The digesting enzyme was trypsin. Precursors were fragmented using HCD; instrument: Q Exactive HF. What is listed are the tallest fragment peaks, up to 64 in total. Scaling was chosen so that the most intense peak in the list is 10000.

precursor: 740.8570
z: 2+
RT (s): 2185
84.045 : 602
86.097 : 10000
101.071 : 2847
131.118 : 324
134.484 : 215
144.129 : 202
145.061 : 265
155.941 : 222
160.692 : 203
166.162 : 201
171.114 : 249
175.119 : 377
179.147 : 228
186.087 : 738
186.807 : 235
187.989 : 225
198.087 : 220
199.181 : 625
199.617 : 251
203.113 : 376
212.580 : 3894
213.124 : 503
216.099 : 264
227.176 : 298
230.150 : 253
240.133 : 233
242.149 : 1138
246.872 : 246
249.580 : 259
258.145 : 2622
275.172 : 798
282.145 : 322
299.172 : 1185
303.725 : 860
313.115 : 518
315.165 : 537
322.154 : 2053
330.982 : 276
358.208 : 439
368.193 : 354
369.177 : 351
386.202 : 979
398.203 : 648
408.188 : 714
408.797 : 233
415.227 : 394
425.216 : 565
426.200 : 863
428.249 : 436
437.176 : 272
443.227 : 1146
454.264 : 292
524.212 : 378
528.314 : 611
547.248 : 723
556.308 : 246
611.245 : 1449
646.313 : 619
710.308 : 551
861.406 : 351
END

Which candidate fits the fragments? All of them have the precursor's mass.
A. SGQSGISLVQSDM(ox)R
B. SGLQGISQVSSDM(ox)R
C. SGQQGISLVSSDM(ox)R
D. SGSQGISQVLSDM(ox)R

B
How many b and y ions match? 5 for A, 11 for B, 7 for C and 5 for D.

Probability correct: 99%
Annotation:
imm(Q-NH3): 84.045
imm(L/I): 86.097
imm(Q): 101.071
b(2): 145.061
internal GL: 171.114
y(1): 175.119
internal QG: 186.087
internal SQ-H2O: 198.087
internal SQ: 216.099
a(3): 230.150
b(3)-H2O: 240.133
internal LQ: 242.149
b(3): 258.145
internal GLQ: 299.172
internal SQV: 315.165
y(2): 322.154
a(4): 358.208
b(4)-H2O: 368.193
b(4)-NH3: 369.177
b(4): 386.202
a(5): 415.227
b(5)-H2O: 425.216
b(5)-NH3: 426.200
internal ISQV: 428.249
y(3): 437.176
b(5): 443.227
y(4): 524.212
a(6): 528.314
y(5)-CH4SO: 547.248
b(6): 556.308
y(5): 611.245
y(6)-CH4SO: 646.313
y(6): 710.308
y(8)-CH4SO: 861.406